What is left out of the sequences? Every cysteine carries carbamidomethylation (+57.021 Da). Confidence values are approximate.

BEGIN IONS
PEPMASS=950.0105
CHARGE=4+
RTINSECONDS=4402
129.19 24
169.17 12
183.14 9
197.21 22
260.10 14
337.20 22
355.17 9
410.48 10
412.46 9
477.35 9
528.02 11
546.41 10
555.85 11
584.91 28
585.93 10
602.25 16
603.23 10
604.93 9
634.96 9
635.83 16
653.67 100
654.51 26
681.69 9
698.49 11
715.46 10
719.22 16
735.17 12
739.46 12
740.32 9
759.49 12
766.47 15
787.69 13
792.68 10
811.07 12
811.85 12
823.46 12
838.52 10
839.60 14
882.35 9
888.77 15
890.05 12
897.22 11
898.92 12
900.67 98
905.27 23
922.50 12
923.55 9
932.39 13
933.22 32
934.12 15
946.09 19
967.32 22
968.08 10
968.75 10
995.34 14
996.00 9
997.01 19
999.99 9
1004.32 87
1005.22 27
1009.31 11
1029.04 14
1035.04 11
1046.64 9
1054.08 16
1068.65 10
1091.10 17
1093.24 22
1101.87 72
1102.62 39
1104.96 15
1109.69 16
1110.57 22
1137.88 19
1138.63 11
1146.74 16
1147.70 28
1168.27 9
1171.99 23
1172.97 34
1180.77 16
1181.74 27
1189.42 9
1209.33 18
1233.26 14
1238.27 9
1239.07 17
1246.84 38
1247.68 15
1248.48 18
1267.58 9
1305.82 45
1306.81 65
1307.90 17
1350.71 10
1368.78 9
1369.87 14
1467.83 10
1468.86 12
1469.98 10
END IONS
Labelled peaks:
m/z 260.10: y2
m/z 602.25: y5
m/z 739.46: y6
m/z 838.52: y7
m/z 1109.69: y10
m/z 1305.82: y12
m/z 653.67: y12++
m/z 967.32: y19++
m/z 1101.87: y22++
m/z 355.17: b4
m/z 1368.78: b14
m/z 1467.83: b15
m/z 933.22: b19++
m/z 968.75: b20++
m/z 1004.32: b21++
m/z 1137.88: b24++
m/z 1246.84: b26++
m/z 183.14: b2-H2O
m/z 337.20: b4-H2O
m/z 1350.71: b14-H2O
Candidate sequences: {"LSPGDKVIAGESVDVKPGN[Deamidated]AAPIGSMPVGTIVHNVELK": "15%", "LSPGDKVIAGESVDVKPGNAAPIGSMPVGTIVHN[Deamidated]VELK": "15%"}
The peaks do not settle the modification site.

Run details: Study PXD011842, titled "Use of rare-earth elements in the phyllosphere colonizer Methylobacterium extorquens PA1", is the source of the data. Organism: Methylorubrum extorquens PA1. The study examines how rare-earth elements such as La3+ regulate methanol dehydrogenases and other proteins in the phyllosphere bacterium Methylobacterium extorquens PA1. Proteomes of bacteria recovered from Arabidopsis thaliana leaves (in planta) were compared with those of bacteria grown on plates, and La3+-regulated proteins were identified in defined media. Sample conditions: strain: PA1; material: bacterial cells. Proteolytic enzyme: trypsin. Fragmentation was carried out by HCD, with Orbitrap Fusion as the instrument. Fragments were measured at unit resolution, so match them within 0.5 m/z.